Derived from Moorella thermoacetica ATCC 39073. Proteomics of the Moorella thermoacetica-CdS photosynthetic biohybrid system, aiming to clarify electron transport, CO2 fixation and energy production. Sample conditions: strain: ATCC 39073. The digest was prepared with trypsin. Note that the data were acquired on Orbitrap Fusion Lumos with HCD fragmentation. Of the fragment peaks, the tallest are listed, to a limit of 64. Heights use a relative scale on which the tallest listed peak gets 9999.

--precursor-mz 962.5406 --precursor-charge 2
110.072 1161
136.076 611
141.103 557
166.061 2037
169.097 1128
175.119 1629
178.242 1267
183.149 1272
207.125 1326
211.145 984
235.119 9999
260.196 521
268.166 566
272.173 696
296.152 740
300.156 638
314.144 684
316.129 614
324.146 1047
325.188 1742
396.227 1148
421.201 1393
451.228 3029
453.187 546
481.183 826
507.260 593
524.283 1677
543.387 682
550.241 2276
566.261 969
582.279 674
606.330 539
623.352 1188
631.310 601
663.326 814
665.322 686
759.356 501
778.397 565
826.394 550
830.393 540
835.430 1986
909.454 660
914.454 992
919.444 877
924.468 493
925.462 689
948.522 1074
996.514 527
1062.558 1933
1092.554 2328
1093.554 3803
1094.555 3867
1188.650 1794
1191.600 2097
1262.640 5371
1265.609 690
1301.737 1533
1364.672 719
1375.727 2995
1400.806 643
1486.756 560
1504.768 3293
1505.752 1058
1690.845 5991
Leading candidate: PLNAQVIGADSSLDLAVLK (good)
Modifications: none | Formula: C85H146N22O28 | Theoretical neutral mass: 1923.0677 Da | Share of listed intensity explained: 16% | Bonds covered: 8 of 18 | Precursor neutral mass: 1923.067 Da | Residues the ladder does not order: P1-L2, G8-D14, L15-V17, L18-K19
Fragment assignments:
260.196 y2
543.387 y5
1188.650 y12
1301.737 y13
1400.806 y14
211.145 b2
325.188 b3
396.227 b4
524.283 b5
623.352 b6
507.260 b5-NH3
606.330 b6-NH3
1364.672 b14-NH3
183.149 a2